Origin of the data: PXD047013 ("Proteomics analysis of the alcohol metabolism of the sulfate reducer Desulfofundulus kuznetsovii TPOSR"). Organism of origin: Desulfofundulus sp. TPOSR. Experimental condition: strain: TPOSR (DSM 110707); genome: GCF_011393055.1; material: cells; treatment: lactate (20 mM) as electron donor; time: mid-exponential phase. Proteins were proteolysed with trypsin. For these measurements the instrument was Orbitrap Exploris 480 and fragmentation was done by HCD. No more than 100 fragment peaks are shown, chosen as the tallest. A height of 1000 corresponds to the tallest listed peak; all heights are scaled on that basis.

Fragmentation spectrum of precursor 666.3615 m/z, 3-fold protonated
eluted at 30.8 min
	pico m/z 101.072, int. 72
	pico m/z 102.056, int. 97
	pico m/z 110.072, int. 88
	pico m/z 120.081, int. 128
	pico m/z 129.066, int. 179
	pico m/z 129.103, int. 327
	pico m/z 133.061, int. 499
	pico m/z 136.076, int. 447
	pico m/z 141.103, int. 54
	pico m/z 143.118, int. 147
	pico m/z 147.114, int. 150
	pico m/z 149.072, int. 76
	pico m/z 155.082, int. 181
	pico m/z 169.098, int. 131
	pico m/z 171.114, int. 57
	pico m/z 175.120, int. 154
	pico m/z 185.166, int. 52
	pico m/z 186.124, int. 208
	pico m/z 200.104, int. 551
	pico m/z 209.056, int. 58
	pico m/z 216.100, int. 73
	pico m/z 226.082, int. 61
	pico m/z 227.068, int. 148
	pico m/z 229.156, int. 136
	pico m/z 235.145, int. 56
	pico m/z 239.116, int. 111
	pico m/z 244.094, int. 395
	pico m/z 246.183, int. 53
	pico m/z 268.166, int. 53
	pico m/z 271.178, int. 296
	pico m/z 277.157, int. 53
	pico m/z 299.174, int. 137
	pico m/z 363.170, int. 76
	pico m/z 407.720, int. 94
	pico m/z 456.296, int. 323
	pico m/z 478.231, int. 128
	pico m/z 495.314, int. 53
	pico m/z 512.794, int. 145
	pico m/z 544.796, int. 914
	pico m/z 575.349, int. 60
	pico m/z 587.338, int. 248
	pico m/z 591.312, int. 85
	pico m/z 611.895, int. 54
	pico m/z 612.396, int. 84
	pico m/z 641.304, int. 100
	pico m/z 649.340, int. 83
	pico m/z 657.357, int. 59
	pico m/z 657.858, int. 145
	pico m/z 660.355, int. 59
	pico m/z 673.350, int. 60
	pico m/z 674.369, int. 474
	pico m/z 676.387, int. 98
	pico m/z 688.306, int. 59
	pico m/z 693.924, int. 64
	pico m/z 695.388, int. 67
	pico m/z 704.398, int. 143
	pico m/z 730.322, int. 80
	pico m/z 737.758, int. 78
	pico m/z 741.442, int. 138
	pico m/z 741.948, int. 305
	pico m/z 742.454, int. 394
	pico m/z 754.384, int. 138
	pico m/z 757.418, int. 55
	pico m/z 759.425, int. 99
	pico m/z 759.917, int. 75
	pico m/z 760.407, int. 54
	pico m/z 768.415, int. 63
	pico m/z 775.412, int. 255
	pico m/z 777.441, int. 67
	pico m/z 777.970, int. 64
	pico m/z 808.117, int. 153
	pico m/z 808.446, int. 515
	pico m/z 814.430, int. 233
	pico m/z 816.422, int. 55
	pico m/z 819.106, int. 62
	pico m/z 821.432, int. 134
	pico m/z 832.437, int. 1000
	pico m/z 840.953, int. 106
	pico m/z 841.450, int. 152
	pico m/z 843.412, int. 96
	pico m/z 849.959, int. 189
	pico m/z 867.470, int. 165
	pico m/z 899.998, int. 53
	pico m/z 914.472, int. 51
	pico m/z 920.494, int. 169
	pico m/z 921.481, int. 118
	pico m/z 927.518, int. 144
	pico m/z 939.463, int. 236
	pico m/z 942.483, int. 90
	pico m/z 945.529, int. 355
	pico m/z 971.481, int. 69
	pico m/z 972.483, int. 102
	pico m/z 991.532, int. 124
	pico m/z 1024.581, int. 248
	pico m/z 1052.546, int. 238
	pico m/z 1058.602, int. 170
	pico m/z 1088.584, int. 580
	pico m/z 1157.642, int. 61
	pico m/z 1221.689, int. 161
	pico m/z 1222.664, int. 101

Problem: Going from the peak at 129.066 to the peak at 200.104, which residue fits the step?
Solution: Peak-to-peak difference 71.038; matches alanine (A), residue mass 71.037.

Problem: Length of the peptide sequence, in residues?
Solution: Its length is 19 residues.

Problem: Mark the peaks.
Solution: 229.156 is y2, 456.296 is y4, 587.338 is y5, 674.369 is y6, 775.412 is y7, 832.437 is y8, 945.529 is y9, 1058.602 is y10, 1221.689 is y11, 768.415 is y14²⁺, 849.959 is y15²⁺, 129.066 is b2, 200.104 is b3, 299.174 is b4, 939.463 is b9, 1052.546 is b10, 1222.664 is b12, 757.418 is y7-H2O, 814.430 is y8-H2O, 407.720 is y8-H2O²⁺, 927.518 is y9-H2O, 695.388 is y13-NH3²⁺, 759.425 is y14-H2O²⁺, 759.917 is y14-NH3²⁺, 840.953 is y15-H2O²⁺, 841.450 is y15-NH3²⁺, 101.072 is a2, 271.178 is a4, 660.355 is prec-H2O³⁺, 478.231 is int. YEGK, 102.056 is imm(E), 136.076 is imm(Y)

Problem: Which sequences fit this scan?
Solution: AGAVYEGKYLLGTSMARPL
Reliability: 0.99

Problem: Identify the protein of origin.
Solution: Argininosuccinate synthase (argG, A0A1M6J1U4, Desulfofundulus thermosubterraneus), residues 77 to 95.

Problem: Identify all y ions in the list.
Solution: y2, y4, y5, y6, y7, y8, y9, y10, y11, y14 and y15.

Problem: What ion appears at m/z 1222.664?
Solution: The ion observed at m/z 1222.664 is b12. It represents the first 12 residues (AGAVYEGKYLLG), charge 1+.